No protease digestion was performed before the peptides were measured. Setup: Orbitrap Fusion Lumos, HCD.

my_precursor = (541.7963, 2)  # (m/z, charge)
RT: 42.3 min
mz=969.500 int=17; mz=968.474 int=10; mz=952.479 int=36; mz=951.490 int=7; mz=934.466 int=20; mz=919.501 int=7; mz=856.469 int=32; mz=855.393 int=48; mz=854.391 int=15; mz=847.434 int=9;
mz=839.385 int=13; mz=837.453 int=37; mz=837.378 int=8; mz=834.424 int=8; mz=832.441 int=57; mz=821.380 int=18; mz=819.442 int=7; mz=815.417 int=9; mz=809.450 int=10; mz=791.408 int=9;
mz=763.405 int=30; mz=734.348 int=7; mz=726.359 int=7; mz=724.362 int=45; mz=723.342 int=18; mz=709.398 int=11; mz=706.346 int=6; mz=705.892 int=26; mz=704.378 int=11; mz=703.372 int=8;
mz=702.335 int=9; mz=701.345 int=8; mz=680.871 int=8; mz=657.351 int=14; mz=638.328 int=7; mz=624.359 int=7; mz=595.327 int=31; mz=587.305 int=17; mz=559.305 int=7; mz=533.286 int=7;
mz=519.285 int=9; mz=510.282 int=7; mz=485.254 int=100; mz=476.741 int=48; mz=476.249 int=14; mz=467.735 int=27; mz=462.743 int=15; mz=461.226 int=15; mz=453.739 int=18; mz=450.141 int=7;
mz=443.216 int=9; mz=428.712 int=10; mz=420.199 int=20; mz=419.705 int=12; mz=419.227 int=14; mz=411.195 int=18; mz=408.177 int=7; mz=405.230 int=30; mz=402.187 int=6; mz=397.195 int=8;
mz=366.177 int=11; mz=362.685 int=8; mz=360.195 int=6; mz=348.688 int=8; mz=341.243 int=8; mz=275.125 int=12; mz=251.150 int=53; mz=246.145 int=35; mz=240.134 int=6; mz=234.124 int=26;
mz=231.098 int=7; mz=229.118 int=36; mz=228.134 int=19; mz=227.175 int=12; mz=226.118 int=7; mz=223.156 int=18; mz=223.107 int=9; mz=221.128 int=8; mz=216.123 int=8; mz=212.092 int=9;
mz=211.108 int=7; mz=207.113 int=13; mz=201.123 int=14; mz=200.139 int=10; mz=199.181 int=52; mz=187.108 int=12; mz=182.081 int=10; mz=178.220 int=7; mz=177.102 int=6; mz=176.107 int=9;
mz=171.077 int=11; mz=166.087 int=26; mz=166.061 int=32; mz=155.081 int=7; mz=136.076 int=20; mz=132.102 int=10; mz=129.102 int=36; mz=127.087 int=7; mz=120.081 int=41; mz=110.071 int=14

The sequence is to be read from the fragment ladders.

The neutral mass calculated from the precursor m/z 541.7963 and charge 2+ is 1081.578 Da.

The y ions, taken from the C-terminus, build up from water plus a proton (19.018):
y1 132.102: +113.084 = L/I
y2 246.145: +114.043 = N
y ion 832.441: +586.296 = a gap (residues unknown)
y ion 969.500: +137.059 = H
Step from the last y ion to MH+: 113.09 = L/I

Series: b; read from: N-terminus; start: a proton (1.007):
b2 251.150: +250.143 = a gap, perhaps H + L/I
b3 366.177: +115.027 = D
b ion 724.362: +358.185 = a gap (residues unknown)
b ion 837.453: +113.091 = L/I
b ion 951.490: +114.037 = N
Subtracting water and the last b ion from MH+: 113.08 = L/I

What the steps support is LHD[358.185 Da]LNL; they leave the rest open. L = Leu or Ile.

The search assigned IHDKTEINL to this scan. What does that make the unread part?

358.185: KTE, 358.185 by calculation
Total: 1081.577 Da calculated, 1081.578 Da from the precursor.

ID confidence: 0.99
Annotated peaks: 110.071 imm. H, 132.102 y1, 223.156 a2, 228.134 y2-18, 229.118 y2-17, 246.145 y2, 251.150 b2, 362.685 b6^2, 366.177 b3, 419.227 b7^2, 467.735 b8-17^2, 476.249 b8^2, 476.741 y8-17^2, 485.254 y8^2, 533.286 parent-17^2, 706.346 b6-18, 724.362 b6, 809.450 a7, 815.417 y7-17, 819.442 b7-18, 832.441 y7, 837.453 b7, 934.466 b8-17, 951.490 b8, 952.479 y8-17, 969.500 y8